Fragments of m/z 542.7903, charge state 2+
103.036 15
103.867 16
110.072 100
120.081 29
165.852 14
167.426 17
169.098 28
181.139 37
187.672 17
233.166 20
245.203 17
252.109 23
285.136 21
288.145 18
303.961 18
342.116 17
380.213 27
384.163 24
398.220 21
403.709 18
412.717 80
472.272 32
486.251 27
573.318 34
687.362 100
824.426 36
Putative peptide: LFHNTPGHR(+6) [very high, 99%]
Formula: C42[13C]6H71N17O12 | Theoretical neutral mass: 1083.5669 Da | Mass error: -0.8 ppm | Explained intensity: 75% | Bond coverage: 6 of 8 | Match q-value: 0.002 | Residues the ladder does not order: P6-H8
Fragment matches: y1 +R(+6) = 181.139 | y4 +PGH = 472.272 | y5 +T = 573.318 | y6 +N = 687.362 | y7 +H = 824.426 | y7²⁺ = 412.717 | y8²⁺ +F = 486.251 | b3 +LFH = 398.220 | y7-H2O²⁺ = 403.709 | b3-H2O = 380.213 | a2 = 233.166 | int(HN) = 252.109 | int(FH) = 285.136 | immonium H = 110.072 | immonium F = 120.081

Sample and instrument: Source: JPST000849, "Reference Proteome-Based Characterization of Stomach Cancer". Sample organism: Homo sapiens. Recorded for this sample: strain: SNU-1; material: cells; health: stomach cancer; fraction: fraction 7. Digestion enzyme: trypsin. Which instrument and fragmentation? Q Exactive and HCD.